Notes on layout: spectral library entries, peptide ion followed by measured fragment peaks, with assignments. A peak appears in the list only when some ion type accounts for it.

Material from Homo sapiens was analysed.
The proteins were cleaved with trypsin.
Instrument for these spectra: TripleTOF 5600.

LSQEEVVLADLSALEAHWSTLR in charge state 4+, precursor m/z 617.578
86.09 40 Imm-L/I
300.15 34 int(LAD)
458.23 56 b4
476.29 26 y4
556.80 28 y9++
587.27 46 b5
592.32 46 y10++
635.83 47 y11++
662.37 81 y5
668.31 27 b6-H2O
686.33 66 b6
749.89 67 y13++
785.40 100 b7
799.41 53 y6
841.96 33 y15++
870.47 94 y7
898.49 53 b8
981.49 20 y8-H2O
999.48 75 y8
1084.55 66 b10
1112.58 42 y9
1183.61 40 y10
P(correct): 0.99

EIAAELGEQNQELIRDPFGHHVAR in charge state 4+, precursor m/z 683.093
84.04 24 Imm-E-H2O
86.10 100 Imm-L/I
110.07 33 Imm-H
120.08 54 Imm-F
175.12 30 y1
215.14 97 a2
243.13 33 b2
482.29 38 y4
676.36 25 y6
709.40 81 y12++
823.42 24 y7
894.97 27 y15++
920.47 36 y8
950.48 43 y16-NH3++
959.00 24 y16++
959.49 33 y16++ isotope
1023.51 19 y17++
1035.51 21 y9
1108.56 32 y19++
1183.57 21 b11
1184.59 24 b21-NH3++
P(correct): 0.99

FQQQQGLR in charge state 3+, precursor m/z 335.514
86.10 21 Imm-L/I
120.08 19 Imm-F
258.12 8 b2-H2O
276.14 23 b2
288.21 27 y2
329.84 19 precursor-NH3+++
345.22 100 y3
404.20 21 b3
456.26 44 y4-NH3
473.28 12 y4
532.26 14 b4
P(correct): 0.95

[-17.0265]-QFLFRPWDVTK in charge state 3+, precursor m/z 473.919
84.08 3 Imm-K-NH3
120.08 17 Imm-F
129.10 4 y1-H2O
130.09 7 y1-NH3
231.11 29 a2
259.11 6 b2
344.19 4 a3
347.23 4 y3
372.20 10 b3
399.17 12 int(PWD)
451.25 16 y7++
498.24 4 int(PWDV)
524.78 100 y8++
581.33 4 y9++
587.31 4 int(FRPW)
648.35 4 y5
675.38 6 b5
745.39 7 y6
755.38 6 b6-NH3
P(correct): 0.99

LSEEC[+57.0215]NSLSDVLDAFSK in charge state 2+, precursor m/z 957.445
234.15 42 y2
312.16 50 b3-H2O
330.17 26 b3
346.12 61 int(SEE)
381.22 79 y3
443.22 24 int(DVLD)
459.22 48 b4
680.37 54 y6
894.46 30 y8
981.50 73 y9
1094.59 100 y10
1181.63 56 y11
1295.64 44 y12
1438.67 26 y13-NH3
1455.69 42 y13
P(correct): 0.99